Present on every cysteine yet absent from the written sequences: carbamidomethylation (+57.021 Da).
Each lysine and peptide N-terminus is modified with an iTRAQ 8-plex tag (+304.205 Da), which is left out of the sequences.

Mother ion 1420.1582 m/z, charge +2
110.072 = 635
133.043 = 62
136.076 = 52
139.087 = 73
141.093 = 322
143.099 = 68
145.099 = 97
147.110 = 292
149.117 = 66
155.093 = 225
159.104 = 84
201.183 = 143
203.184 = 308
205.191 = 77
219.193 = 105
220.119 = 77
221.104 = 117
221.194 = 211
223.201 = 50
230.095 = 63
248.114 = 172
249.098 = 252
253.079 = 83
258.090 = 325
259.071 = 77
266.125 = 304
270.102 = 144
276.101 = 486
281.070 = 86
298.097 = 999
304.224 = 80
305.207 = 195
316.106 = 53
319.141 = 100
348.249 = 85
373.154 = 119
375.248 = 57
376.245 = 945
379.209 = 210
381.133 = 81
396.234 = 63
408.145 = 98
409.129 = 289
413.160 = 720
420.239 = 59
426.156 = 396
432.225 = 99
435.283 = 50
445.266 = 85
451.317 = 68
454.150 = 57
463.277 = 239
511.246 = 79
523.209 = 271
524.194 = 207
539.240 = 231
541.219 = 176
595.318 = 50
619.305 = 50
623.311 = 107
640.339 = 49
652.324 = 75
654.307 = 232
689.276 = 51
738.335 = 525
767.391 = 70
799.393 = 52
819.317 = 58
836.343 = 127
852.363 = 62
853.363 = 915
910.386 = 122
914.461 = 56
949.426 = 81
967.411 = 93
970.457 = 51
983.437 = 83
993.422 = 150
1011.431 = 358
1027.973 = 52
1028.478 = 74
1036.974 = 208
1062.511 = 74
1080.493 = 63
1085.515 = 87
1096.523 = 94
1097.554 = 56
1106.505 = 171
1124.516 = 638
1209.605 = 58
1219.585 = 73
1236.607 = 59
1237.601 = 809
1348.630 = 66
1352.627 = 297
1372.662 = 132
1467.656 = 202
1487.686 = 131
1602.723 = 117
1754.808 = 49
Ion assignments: 276.101 [y2]; 413.160 [y3]; 541.219 [y4]; 654.307 [y5]; 767.391 [y6]; 914.461 [y7]; 1085.515 [y9]; 1372.662 [y12]; 1487.686 [y13]; 1602.723 [y14]; 376.245 [b1]; 463.277 [b2]; 623.311 [b3]; 738.335 [b4]; 853.363 [b5]; 910.386 [b6]; 1011.431 [b7]; 1124.516 [b8]; 1237.601 [b9]; 1352.627 [b10]; 1467.656 [b11]; 1754.808 [b14]; 258.090 [y2-H2O]; 523.209 [y4-H2O]; 524.194 [y4-NH3]; 445.266 [b2-H2O]; 993.422 [b7-H2O]; 1106.505 [b8-H2O]; 1219.585 [b9-H2O]; 348.249 [a1]; 435.283 [a2]; 595.318 [a3]; 983.437 [a7]; 1096.523 [a8]; 1209.605 [a9]; 266.125 [int(QH)]; 270.102 [int(HC-CO)]; 298.097 [int(HC)]; 319.141 [int(GNF)]; 379.209 [int(IQH)]; 426.156 [int(QHC)]; 432.225 [int(LGNF)]; 539.240 [int(IQHC)]; 110.072 [immonium H]; 133.043 [immonium C(cam)]
Peptide candidates:
- ASCDDGTLIN(+0.98)DSSLGNFIIQHCP (99%)
Mods: deamidation on N10
Molecular formula: C112[13C]7H187N32[15N]O43S2
Error: -3.1 ppm
Intensity explained: 68%
Cleavages seen: 18 of 22
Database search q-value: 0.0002
From protein: Leucine rich repeat only protein 3 (A0A2R3SJZ5)
Protein positions: 331-353
Order not shown by the fragments: S12-L14, G15-N16, C22-P23

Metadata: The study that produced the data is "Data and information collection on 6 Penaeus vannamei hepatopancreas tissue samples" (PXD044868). This sample is of Penaeus vannamei origin. Conditions of this sample: material: hepatopancreas; treatment: white spot syndrome virus infection; time: 12 h post infection. Cleavage enzyme: trypsin. Spectra from Q Exactive HF.